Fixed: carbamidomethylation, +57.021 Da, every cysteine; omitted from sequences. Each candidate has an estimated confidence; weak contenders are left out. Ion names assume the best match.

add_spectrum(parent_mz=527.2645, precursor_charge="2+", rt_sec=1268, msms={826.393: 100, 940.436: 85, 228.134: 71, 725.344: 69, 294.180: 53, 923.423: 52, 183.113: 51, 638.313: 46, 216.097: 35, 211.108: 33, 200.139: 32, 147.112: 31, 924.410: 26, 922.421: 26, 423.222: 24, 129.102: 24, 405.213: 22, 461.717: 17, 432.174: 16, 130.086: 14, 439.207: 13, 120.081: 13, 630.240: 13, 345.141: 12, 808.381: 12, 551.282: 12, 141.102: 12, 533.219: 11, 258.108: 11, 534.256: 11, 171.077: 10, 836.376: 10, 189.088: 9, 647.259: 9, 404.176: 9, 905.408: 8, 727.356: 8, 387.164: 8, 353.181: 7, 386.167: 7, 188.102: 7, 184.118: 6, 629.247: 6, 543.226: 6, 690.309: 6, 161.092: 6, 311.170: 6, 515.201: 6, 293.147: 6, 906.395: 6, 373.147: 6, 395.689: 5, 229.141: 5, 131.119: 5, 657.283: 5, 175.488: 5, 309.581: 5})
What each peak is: 147.112 = y1+ +K; 294.180 = y2+ +F; 423.222 = y3+ +E; 551.282 = y4+ +Q; 638.313 = y5+ +S; 725.344 = y6+ +S; 826.393 = y7+ +T; 940.436 = y8+ +N; 228.134 = b2+ +IN; 129.102 = y1-H2O+; 130.086 = y1-NH3+; 405.213 = y3-H2O+; 534.256 = y4-NH3+; 808.381 = y7-H2O+; 922.421 = y8-H2O+; 461.717 = y8-H2O++; 211.108 = b2-NH3+; 311.170 = b3-H2O+; 200.139 = a2+; 161.092 = int. TS-CO; 171.077 = int. TS-H2O; 188.102 = int. NT-CO; 189.088 = int. TS; 216.097 = int. NT; 258.108 = int. QE; 345.141 = int. SQE; 404.176 = int. TSSQ; 432.174 = int. SSQE; 120.081 = imm(F)
Peptide call: INTSSQEFK
ID confidence: 0.99
Mods: none
Molecular formula: C45H72N12O17
Error: +0.6 ppm
Matched intensity: 72%
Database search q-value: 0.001
Protein: Propionyl CoA carboxylase beta subunit (lpg1827, Q5ZUH1)
Specificity: one end was not made by the enzyme

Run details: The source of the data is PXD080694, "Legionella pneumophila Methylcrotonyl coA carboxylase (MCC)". The study covers Legionella pneumophila subsp. pneumophila and Legionella pneumophila subsp. pneumophila str. Philadelphia 1. Conditions of this sample: strain: Philadelphia 1 (ATCC 33152); extract: StrepXT affinity purification, SDS-PAGE gel band. The peptides result from digestion with trypsin. The peptides were measured on Orbitrap Exploris 240.